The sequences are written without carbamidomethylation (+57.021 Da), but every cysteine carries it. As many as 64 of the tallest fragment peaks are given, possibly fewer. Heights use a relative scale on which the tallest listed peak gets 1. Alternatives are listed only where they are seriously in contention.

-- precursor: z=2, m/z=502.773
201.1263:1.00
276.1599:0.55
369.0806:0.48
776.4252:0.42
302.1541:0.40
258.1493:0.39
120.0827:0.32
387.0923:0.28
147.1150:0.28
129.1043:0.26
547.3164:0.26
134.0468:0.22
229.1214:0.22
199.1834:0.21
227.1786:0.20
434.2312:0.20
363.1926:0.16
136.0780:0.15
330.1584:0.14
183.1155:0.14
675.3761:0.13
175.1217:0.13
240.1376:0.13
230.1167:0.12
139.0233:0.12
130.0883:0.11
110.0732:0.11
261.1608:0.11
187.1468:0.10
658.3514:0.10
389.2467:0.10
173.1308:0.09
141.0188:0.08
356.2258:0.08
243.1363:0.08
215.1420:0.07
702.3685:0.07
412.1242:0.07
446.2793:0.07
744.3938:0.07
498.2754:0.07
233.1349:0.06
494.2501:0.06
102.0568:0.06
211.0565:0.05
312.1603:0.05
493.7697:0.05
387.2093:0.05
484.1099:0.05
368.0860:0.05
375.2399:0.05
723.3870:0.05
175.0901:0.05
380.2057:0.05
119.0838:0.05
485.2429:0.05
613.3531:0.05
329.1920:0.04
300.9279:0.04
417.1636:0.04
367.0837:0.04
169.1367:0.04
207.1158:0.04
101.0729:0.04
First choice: DLTQLASEK
Reliability: very strong
Molecular formula: C42H73N11O17
Share of listed intensity explained: 49%
Bonds covered: 7 of 8
Protein: DNA polymerase I (polA, A0A1D2LXK9)
Organism: Brochothrix thermosphacta
Assigned peaks: 201.1263 is a2; 276.1599 is y2; 776.4252 is y7; 258.1493 is y2-H2O; 147.1150 is y1; 129.1043 is y1-H2O; 547.3164 is y5; 229.1214 is b2; 434.2312 is y4; 363.1926 is y3; 675.3761 is y6; 230.1167 is internal-TQ; 130.0883 is y1-NH3; 187.1468 is internal-LT-CO; 658.3514 is y6-NH3; 215.1420 is internal-LT; 102.0568 is imm. E; 312.1603 is b3-H2O; 493.7697 is precursor-H2O²⁺; 380.2057 is y7-NH3²⁺; 101.0729 is imm. Q

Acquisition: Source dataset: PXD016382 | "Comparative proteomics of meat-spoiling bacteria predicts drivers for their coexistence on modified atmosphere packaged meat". Recorded for this sample: material: bacterial cells; medium: meat simulation medium; time: exponential growth phase. Peptides were produced with trypsin as the protease. How were the spectra acquired? On Q Exactive HF-X, using HCD.